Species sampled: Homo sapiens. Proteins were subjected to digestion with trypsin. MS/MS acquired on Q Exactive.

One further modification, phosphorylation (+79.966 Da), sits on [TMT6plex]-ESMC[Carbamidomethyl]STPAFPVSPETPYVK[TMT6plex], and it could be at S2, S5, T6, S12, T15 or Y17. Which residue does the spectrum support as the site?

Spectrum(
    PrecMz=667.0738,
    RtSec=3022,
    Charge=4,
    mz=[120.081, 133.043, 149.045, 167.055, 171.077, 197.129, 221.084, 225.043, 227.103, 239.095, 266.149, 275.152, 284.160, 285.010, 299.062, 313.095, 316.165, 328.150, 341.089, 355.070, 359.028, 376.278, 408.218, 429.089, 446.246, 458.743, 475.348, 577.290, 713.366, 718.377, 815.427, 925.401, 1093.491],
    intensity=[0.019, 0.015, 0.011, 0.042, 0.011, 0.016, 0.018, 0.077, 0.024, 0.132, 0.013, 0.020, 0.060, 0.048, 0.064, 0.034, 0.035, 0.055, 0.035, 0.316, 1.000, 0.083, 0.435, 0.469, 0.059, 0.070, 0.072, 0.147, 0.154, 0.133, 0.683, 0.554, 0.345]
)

A modification at Y17 accounts for y4++ at 408.218, y3+ at 718.377 and y4+ at 815.427, whereas one at T15 does not. The evidence from y4++ at 408.218, y3+ at 718.377 and y4+ at 815.427 fits Y17 and not S12. Fits Y17, not T6: y4++ at 408.218, y4+ at 815.427 and b6+ at 925.401. Modified at Y17: [TMT6plex]-ESMC[Carbamidomethyl]STPAFPVSPETPY[Phospho]VK[TMT6plex].

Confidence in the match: 99%
Ion assignments: F immonium at 120.081 | C(cam) immonium at 133.043 | int PV at 197.129 | int PE at 227.103 | int PVS-H2O at 266.149 | int PVS at 284.160 | int PY[Phospho]-CO at 313.095 | int PAF at 316.165 | int PET at 328.150 | int PY[Phospho] at 341.089 | y1+ at 376.278 | y4++ at 408.218 | b2+ at 446.246 | y5++ at 458.743 | y2+ at 475.348 | b3+ at 577.290 | y10++ at 713.366 | y3+ at 718.377 | y4+ at 815.427 | b6+ at 925.401 | b8+ at 1093.491